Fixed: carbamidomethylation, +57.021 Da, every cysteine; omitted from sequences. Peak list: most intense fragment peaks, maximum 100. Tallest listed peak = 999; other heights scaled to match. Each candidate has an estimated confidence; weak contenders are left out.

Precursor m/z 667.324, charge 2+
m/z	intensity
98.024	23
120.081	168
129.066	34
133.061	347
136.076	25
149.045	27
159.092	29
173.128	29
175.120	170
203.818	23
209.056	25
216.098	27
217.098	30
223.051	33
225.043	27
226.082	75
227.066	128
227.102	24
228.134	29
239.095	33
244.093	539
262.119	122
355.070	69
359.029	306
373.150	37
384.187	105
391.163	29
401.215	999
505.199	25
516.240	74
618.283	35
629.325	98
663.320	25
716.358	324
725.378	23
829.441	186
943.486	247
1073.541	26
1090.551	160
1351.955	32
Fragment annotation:
* 175.120 = y1 +R
* 401.215 = y3 +PE
* 516.240 = y4 +D
* 629.325 = y5 +L
* 716.358 = y6 +S
* 829.441 = y7 +L
* 943.486 = y8 +N
* 1090.551 = y9 +F
* 244.093 = b2 +DQ
* 391.163 = b3 +F
* 505.199 = b4 +N
* 618.283 = b5 +L
* 384.187 = y3-NH3
* 1073.541 = y9-NH3
* 226.082 = b2-H2O
* 227.066 = b2-NH3
* 373.150 = b3-H2O
* 216.098 = a2
* 227.102 = internal PE
* 228.134 = internal NL
* 262.119 = internal FN
* 120.081 = imm F
Ranked matches: {"DQFNLSLDPER": "99%"}
Modified residues: none
Molecular formula: C57H88N16O21
Explained intensity: 76%
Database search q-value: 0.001
From protein: Phosphomethylpyrimidine synthase (thiC, P45740)
Neutral mass: 1332.633 Da

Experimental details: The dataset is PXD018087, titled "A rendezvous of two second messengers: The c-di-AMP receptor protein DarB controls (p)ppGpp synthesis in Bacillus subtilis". Species of origin: Bacillus subtilis subsp. subtilis str. 168. Sample conditions: strain: 168; material: affinity pull-down eluate; extract: SDS-PAGE gel band, in-gel trypsin digest. The sample was digested using trypsin. For these spectra the fragmentation method was HCD.